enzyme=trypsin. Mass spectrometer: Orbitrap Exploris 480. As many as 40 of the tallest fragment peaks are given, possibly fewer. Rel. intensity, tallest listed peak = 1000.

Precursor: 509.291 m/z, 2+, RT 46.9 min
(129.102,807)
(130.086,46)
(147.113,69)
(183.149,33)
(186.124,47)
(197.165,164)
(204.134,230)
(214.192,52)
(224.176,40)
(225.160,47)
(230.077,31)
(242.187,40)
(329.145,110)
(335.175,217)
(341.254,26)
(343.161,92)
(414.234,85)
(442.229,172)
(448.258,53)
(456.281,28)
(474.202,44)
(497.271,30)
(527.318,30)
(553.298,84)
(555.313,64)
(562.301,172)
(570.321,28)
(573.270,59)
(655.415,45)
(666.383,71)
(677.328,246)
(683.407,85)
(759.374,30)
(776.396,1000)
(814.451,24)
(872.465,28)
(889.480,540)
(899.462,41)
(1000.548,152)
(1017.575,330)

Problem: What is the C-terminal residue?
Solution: K (lysine).

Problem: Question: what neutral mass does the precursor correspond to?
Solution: 1016.567 Da, which is the difference m/z − 1.00728 multiplied by 2.

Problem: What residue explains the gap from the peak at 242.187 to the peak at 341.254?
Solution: Gap 99.067: valine (V), residue mass 99.068.

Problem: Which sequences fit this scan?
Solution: KIVDNLMGK (99%)

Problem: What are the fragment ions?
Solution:
776.396: y7
129.102: y1-H2O
889.480: y8
1017.575: precursor
677.328: y6
204.134: y2
335.175: y3
442.229: IVDN internal
562.301: y5
329.145: VDN internal
343.161: DNL internal
683.407: b6
553.298: b5-NH3
666.383: b6-NH3
147.113: y1
448.258: y4
214.192: a2
186.124: y2-H2O
225.160: b2-NH3
130.086: y1-NH3
655.415: a6
474.202: DNLM internal
224.176: b2-H2O
242.187: b2
230.077: DN internal
759.374: y7-NH3
570.321: b5
456.281: b4
341.254: b3
814.451: b7

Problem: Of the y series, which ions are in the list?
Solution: y1, y2, y3, y4, y5, y6, y7 and y8.

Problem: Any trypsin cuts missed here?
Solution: The number of missed sites is 1: after K1.

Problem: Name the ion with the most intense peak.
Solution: m/z 776.396 corresponds to y7, i.e. the last 7 residues (VDNLMGK), charge 1+.